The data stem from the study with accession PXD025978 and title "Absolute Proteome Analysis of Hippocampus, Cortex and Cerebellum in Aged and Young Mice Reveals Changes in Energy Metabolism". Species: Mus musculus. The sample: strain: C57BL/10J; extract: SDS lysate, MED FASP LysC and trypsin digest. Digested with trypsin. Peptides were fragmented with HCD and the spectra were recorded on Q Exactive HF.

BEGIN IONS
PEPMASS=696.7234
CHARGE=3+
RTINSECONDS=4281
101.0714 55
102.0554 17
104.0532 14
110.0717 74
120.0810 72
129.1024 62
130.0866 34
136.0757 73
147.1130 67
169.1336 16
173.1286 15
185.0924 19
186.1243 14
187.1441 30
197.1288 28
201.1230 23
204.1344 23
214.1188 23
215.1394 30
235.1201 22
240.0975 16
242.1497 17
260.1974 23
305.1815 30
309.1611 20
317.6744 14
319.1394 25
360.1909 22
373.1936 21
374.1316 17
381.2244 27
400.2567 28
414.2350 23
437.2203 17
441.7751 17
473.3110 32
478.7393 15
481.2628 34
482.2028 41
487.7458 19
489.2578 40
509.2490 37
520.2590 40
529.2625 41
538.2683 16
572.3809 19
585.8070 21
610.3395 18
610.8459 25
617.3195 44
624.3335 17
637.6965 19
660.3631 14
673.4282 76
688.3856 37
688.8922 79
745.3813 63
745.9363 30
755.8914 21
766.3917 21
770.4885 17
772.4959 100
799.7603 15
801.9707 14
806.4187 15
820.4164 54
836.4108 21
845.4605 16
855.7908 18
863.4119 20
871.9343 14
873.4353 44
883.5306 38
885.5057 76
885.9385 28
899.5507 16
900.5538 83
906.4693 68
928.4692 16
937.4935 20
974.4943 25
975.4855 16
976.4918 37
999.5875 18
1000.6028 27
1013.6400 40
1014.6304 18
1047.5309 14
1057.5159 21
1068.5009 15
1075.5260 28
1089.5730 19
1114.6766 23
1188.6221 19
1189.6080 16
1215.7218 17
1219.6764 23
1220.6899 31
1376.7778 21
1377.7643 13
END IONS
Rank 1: RFGQQQQTTLQVTVNVIK
Estimated confidence: 99%
Chemical formula: C91H154N28O28
Calculated mass: 2087.1487 Da
Error: -0.2 ppm
Explained intensity: 44%
Cleavages seen: 13 of 17
Protein: Triple functional domain protein (Trio, Q0KL02)
Protein positions: 712-729
Precursor neutral mass: 2087.148 Da
Residues whose order the peaks leave open: R1-Q4, N15-V16
Marked peaks:
147.1130	y1
260.1974	y2
473.3110	y4
572.3809	y5
673.4282	y6
772.4959	y7
900.5538	y8
1013.6400	y9
1114.6766	y10
1215.7218	y11
489.2578	b4
617.3195	b5
309.1611	b5++
745.3813	b6
373.1936	b6++
873.4353	b7
437.2203	b7++
974.4943	b8
487.7458	b8++
1075.5260	b9
538.2683	b9++
1188.6221	b10
129.1024	y1-H2O
130.0866	y1-NH3
883.5306	y8-NH3
441.7751	y8-H2O++
478.7393	b8-H2O++
1057.5159	b9-H2O
529.2625	b9-H2O++
585.8070	b10-H2O++
906.4693	b16-NH3++
1047.5309	a9
414.2350	internal-VTVN
101.0714	immonium Q
120.0810	immonium F